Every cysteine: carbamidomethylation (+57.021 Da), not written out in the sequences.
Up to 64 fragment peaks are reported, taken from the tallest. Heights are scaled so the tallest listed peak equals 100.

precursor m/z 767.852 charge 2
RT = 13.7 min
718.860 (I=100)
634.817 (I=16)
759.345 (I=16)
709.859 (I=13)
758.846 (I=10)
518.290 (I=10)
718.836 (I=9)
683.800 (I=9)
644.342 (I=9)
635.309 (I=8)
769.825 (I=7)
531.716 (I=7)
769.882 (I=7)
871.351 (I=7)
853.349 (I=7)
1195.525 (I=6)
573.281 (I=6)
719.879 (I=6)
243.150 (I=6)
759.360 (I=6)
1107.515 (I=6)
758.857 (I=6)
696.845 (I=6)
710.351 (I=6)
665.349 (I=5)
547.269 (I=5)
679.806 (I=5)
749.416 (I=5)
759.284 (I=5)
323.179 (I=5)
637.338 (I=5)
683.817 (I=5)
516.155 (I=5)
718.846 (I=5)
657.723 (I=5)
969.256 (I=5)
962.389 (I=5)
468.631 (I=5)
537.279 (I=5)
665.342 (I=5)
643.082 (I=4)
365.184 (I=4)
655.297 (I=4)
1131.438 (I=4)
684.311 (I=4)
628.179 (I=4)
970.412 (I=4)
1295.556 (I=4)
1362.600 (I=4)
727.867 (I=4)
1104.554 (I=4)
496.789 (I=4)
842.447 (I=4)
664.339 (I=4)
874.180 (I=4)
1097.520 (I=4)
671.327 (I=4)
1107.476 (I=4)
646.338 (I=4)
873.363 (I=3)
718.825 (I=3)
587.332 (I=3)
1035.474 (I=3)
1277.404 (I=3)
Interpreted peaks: {"y6": 518.290, "y14-H3PO4²⁺": 634.817, "b7": 664.339, "y14²⁺": 683.800, "precursor-H3PO4²⁺": 718.860, "y9": 871.351, "y10": 970.412, "y11": 1107.476, "b12": 1131.438, "y13": 1295.556}
Putative peptide: PAATSHVEGS(ph)GGVSAK (confidence 0.95)
PTMs: phosphorylation on S10
Elemental formula: C60H100N19O26P
Theoretical neutral mass: 1533.6825 Da
Intensity explained: 35%
Cleavages seen: 7 of 15
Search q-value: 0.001
Measured neutral mass: 1533.689 Da
Stretches of unproven order: P1-A2, T4-S5, E8-S10, V13-K16

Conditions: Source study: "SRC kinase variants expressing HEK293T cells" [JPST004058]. Derived from Homo sapiens. Experimental condition: strain: HEK293T; material: cell lysate; extract: TiO2 phosphopeptide enrichment; genotype: GFP only (control). Proteins were subjected to digestion with trypsin.